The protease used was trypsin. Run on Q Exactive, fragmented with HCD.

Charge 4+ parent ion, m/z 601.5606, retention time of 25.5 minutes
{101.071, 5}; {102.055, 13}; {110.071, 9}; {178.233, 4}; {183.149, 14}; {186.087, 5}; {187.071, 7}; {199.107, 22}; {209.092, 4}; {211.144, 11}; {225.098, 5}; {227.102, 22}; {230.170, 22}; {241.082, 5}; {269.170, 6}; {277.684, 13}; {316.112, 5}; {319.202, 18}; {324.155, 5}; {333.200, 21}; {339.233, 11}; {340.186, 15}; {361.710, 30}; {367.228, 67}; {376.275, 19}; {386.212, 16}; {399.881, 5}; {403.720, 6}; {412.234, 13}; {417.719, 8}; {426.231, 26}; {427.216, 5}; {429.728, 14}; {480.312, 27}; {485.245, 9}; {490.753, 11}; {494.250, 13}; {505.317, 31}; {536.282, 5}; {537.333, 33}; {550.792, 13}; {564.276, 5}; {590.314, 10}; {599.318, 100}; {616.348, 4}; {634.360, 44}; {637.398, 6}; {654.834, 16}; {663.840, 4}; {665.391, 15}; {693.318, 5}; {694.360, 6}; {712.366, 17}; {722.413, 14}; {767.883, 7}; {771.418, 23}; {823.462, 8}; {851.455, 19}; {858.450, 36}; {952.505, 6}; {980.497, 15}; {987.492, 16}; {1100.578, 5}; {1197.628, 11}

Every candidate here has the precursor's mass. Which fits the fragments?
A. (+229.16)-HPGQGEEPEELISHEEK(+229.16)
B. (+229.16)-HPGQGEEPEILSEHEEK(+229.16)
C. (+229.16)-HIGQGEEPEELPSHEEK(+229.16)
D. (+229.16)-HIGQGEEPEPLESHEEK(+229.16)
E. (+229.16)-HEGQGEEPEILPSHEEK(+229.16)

It is D, (+229.16)-HIGQGEEPEPLESHEEK(+229.16).

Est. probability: 0.99
Fragment assignments: Q immonium (101.071); E immonium (102.055); H immonium (110.071); int. PL-CO (183.149); int. GQ (186.087); int. GE (187.071); int. EP-CO (199.107); int. EP-H2O (209.092); int. PL (211.144); int. SH (225.098); int. EP (227.102); cleaved tag (230.170); b3++ (269.170); int. GEE (316.112); int. PEP (324.155); b4++ (333.200); a1+ (339.233); int. EPL (340.186); b5++ (361.710); b1+ (367.228); y1+ (376.275); y4++ (386.212); y8+++ (399.881); b6-NH3++ (417.719); b6++ (426.231); int. PLES (427.216); y5++ (429.728); b2+ (480.312); y6-H2O++ (485.245); b7++ (490.753); y6++ (494.250); y2+ (505.317); b3+ (537.333); y7++ (550.792); int. PLESH (564.276); y8-H2O++ (590.314); y8++ (599.318); y3-H2O+ (616.348); y3+ (634.360); a4+ (637.398); y9-H2O++ (654.834); y9++ (663.840); b4+ (665.391); int. PLESHE (693.318); y10++ (712.366); b5+ (722.413); y11-H2O++ (767.883); y4+ (771.418); a6+ (823.462); b6+ (851.455); y5+ (858.450); a7+ (952.505); b7+ (980.497); y6+ (987.492); y7+ (1100.578); y8+ (1197.628)